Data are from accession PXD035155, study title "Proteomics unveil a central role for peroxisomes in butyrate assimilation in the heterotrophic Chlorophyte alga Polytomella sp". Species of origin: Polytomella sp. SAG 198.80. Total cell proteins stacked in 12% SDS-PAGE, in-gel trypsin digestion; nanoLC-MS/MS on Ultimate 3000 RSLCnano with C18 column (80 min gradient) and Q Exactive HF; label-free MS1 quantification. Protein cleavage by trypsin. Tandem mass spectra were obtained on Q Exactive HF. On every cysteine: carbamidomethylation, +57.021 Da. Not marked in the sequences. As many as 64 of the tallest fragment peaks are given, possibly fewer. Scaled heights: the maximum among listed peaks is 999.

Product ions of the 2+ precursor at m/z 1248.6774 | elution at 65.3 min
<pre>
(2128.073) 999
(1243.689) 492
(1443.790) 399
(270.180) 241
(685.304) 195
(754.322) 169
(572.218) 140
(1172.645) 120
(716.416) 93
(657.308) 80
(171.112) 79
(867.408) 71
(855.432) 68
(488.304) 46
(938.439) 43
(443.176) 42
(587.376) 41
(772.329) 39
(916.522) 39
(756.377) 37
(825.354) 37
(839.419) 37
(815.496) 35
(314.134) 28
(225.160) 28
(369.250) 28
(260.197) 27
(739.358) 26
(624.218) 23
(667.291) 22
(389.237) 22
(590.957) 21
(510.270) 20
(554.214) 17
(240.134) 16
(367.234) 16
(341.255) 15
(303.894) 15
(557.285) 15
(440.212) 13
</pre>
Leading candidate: AVVVPTDEELSIAQQTVEVVEKL
Estimated confidence: very high
Mods: none | Protein match: Probable acetate kinase (PPAR00522_LOCUS19293, A0A7S0VF08) | Residues: 390-412 | Stretches of unproven order: A1-V2, P5-L10, S11-I12, K22-L23
Peak assignments: 171.112 = b2, 260.197 = y2, 270.180 = b3, 314.134 = internal-PTD, 341.255 = a4, 369.250 = b4, 389.237 = y3, 443.176 = internal-PTDE, 488.304 = y4, 572.218 = internal-PTDEE, 587.376 = y5, 685.304 = internal-PTDEEL, 716.416 = y6, 815.496 = y7, 916.522 = y8, 1172.645 = y10, 1243.689 = y11, 1443.790 = y13, 2128.073 = y19